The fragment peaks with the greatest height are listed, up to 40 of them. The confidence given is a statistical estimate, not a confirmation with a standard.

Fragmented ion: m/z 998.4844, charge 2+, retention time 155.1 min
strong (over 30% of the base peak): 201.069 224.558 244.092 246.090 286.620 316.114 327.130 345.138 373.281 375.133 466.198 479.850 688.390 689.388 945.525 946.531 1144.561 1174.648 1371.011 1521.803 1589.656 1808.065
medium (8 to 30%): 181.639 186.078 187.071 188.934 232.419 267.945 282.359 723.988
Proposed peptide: MNETFAELDGTVGEELLK (90%)
Share of listed intensity explained: 32%
Protein match: Phosphoribosylformylglycinamidine cyclo-ligase (purM, Q8KG74)
Location: 200-217
Annotated peaks:
  246.090 b2
  316.114 internal GEE
  327.130 internal NET-H2O
  345.138 internal NET
  373.281 y3
  375.133 b3
  688.390 y6
  945.525 y9

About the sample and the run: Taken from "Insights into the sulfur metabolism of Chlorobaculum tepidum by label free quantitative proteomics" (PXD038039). The origin of the sample is Chlorobaculum tepidum TLS. Enzyme: trypsin. The spectra were recorded with HCD fragmentation.